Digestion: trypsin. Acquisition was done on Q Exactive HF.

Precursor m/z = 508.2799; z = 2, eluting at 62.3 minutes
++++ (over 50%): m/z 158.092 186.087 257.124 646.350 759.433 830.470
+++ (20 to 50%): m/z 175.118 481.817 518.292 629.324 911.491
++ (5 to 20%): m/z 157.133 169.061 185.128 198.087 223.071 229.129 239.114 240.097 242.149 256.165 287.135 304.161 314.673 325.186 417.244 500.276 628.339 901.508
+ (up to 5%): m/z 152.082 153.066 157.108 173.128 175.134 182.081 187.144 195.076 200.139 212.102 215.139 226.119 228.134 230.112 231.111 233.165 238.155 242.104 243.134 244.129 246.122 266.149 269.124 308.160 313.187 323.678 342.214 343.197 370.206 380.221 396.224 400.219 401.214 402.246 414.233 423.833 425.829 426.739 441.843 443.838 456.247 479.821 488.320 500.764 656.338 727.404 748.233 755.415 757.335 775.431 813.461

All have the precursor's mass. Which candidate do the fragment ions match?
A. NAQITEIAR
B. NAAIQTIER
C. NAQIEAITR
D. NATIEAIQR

Option B: NAAIQTIER. b and y ions with a match: 4 for A, 13 for B, 4 for C and 6 for D.

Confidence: 99%
Ions assigned: 175.12 [y1], 304.16 [y2], 417.24 [y3], 518.29 [y4], 646.35 [y5], 323.68 [y5++], 759.43 [y6], 380.22 [y6++], 830.47 [y7], 901.51 [y8], 186.09 [b2], 257.12 [b3], 370.21 [b4], 157.11 [y1-H2O], 287.14 [y2-NH3], 400.22 [y3-NH3], 500.28 [y4-H2O], 628.34 [y5-H2O], 629.32 [y5-NH3], 314.67 [y5-H2O++], 169.06 [b2-NH3], 239.11 [b3-H2O], 240.10 [b3-NH3], 158.09 [a2], 229.13 [a3], 342.21 [a4], 157.13 [int(AI-CO)], 185.13 [int(AI)], 187.14 [int(TI-CO)], 212.10 [int(QT-H2O)], 215.14 [int(TI)], 230.11 [int(QT)], 242.15 [int(IQ)], 243.13 [int(IE)], 256.17 [int(AAI)], 313.19 [int(AIQ)], 325.19 [int(IQT-H2O)], 343.20 [int(IQT)], 414.23 [int(AIQT)]